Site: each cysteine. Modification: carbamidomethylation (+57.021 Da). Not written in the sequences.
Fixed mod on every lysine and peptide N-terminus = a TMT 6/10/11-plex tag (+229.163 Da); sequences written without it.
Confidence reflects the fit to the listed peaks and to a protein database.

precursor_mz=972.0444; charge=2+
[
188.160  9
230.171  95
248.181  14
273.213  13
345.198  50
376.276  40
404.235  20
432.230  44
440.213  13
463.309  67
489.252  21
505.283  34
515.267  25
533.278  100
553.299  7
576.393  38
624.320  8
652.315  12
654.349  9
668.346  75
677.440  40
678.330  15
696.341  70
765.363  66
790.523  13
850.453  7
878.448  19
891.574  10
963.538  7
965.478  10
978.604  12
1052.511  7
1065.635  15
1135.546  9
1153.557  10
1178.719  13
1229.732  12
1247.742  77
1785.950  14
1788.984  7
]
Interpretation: DSTYS(-h2o)LSSTLTLSK (0.90)
Mods: dehydration on S5 | Elemental formula: C80[13C]8H145N17[15N]2O29 | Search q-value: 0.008 | Observed mass: 1942.074 Da
Assigned peaks: 376.28 [y(1)], 463.31 [y(2)], 576.39 [y(3)], 677.44 [y(4)], 790.52 [y(5)], 891.57 [y(6)], 978.60 [y(7)], 1065.64 [y(8)], 1178.72 [y(9)], 1247.74 [y(10)], 345.20 [b(1)], 432.23 [b(2)], 533.28 [b(3)], 696.34 [b(4)], 765.36 [b(5)], 878.45 [b(6)], 965.48 [b(7)], 1052.51 [b(8)], 1153.56 [b(9)], 1229.73 [y(10)-H2O], 515.27 [b(3)-H2O], 678.33 [b(4)-H2O], 1135.55 [b(9)-H2O], 404.24 [a(2)], 505.28 [a(3)], 668.35 [a(4)], 850.45 [a(6)], 230.17 [whole tag]

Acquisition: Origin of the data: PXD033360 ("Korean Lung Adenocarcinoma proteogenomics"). The analysed material came from Homo sapiens. Conditions of this sample: material: lung tissue; clinical group: never-smoker lung adenocarcinoma without EGFR or ALK alteration; extract: tryptic peptides, high-pH reversed-phase fraction, global proteome; fraction: 22. Proteins were subjected to digestion with trypsin. Instrument and fragmentation method: Q Exactive, HCD.